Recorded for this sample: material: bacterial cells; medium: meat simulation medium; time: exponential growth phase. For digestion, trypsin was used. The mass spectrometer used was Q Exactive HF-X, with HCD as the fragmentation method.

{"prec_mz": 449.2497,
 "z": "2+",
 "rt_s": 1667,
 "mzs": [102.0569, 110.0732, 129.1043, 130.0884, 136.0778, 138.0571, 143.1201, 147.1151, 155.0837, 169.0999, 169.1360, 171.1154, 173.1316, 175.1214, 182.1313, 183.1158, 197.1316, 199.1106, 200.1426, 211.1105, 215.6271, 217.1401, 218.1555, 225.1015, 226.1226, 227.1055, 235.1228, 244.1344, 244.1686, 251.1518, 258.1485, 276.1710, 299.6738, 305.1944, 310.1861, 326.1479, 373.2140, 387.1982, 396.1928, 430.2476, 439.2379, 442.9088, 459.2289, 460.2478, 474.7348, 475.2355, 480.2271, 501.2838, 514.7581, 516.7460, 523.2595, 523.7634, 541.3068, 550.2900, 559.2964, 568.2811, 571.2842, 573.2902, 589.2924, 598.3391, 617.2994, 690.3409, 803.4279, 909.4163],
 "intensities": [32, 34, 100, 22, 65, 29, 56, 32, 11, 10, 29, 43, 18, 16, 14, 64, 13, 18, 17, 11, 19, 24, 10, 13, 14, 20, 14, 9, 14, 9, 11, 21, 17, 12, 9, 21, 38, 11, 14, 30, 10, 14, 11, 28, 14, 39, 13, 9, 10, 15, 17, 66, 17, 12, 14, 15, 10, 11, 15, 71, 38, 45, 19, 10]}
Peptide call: GIEPAPTGR
Confidence in the match: confident, 99%
Other candidates: -
PTMs: none | Monoisotopic mass: 896.4716 Da | Intensity explained: 20% | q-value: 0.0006 | Measured neutral mass: 896.485 Da
Peak labels:
- 102.0569: Imm-E
- 143.1201: a2+
- 171.1154: b2+
- 175.1214: y1+
- 215.6271: y4++
- 299.6738: y6++
- 430.2476: y4+
- 501.2838: y5+
- 598.3391: y6+